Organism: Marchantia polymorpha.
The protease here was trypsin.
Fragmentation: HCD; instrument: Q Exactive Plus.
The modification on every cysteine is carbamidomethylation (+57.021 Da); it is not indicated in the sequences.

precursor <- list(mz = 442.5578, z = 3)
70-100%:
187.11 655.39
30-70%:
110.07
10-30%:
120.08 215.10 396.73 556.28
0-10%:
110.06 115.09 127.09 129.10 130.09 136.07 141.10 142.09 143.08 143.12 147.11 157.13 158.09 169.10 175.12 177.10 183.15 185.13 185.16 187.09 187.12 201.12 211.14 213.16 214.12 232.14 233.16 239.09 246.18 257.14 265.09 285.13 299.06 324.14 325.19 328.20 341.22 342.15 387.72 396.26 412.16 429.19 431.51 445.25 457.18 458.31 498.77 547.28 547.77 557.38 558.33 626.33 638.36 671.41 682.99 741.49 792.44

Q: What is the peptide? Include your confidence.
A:
  DVDGFHPLNVGR, probability 0.99

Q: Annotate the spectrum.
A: {"immonium H": 110.07, "immonium F": 120.08, "y1-NH3": 158.09, "y1": 175.12, "int. PL-CO": 183.15, "a2": 187.11, "int. PL": 211.14, "int. NV": 214.12, "b2": 215.10, "y2": 232.14, "int. FH-CO": 257.14, "int. FH": 285.13, "int. PLN": 325.19, "y6²⁺": 328.20, "int. GFH": 342.15, "y7²⁺": 396.73, "y4": 445.25, "int. DGFH": 457.18, "y9²⁺": 498.77, "y10-H2O²⁺": 547.28, "b10²⁺": 547.77, "y10²⁺": 556.28, "y5": 558.33, "y6-NH3": 638.36, "y6": 655.39, "y7": 792.44}

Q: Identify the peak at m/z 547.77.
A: The peak at m/z 547.77 comes from b10²⁺, that is, the first 10 residues (DVDGFHPLNV), charge 2+.

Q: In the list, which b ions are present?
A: b2 and b10.

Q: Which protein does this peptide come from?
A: Uncharacterized protein (AXG93_4225s1080, A0A176WTF6), residues 240 to 251.